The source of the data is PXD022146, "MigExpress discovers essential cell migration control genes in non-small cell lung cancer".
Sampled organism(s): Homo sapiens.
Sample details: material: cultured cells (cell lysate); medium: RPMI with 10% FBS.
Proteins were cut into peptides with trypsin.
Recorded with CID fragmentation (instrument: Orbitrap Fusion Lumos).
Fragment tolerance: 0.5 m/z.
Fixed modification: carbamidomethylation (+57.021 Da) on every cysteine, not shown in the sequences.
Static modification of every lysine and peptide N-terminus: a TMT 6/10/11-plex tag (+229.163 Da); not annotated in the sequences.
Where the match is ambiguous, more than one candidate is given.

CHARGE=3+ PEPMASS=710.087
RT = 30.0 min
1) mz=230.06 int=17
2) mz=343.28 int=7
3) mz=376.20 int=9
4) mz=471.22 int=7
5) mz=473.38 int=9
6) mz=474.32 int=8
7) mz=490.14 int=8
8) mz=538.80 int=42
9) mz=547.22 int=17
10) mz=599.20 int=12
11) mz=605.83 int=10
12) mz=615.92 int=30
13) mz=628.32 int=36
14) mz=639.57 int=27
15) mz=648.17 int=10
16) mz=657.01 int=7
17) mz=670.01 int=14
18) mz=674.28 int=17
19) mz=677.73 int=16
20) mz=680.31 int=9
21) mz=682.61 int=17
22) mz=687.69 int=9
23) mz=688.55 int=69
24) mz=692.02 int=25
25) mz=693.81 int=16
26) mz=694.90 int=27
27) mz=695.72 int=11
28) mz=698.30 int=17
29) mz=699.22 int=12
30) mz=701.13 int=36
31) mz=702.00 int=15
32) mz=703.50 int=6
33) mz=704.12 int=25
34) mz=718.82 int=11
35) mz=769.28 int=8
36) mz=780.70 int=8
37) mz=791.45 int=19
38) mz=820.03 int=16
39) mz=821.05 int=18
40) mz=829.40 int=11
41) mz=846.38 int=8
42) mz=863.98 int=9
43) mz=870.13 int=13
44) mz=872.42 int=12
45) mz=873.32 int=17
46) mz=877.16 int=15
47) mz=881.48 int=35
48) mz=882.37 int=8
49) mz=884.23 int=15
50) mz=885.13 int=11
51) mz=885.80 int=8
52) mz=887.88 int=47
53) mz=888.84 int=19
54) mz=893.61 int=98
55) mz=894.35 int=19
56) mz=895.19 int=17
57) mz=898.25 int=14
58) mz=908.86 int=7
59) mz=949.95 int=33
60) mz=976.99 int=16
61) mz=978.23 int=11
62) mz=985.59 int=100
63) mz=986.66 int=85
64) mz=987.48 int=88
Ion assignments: y1 = 376.20; y2 = 490.14; y3 = 547.22; y5 = 873.32; y6++ = 615.92; y10++ = 829.40; y11++ = 893.61; b1 = 343.28; b2 = 471.22; b3 = 599.20; b4 = 698.30; b5 = 769.28; b7++ = 628.32; b9++ = 791.45; b10++ = 820.03; b11++ = 877.16; b8-H2O++ = 701.13; y7++ or b4-H2O = 680.31
Hits:
#1 LQQVAEKYYGNK (99%)
Modified residues: only the fixed ones
From protein: UDP-N-acetylhexosamine pyrophosphorylase (UAP1, Q16222)
Measured neutral mass: 2127.239 Da
Stretches of unproven order: none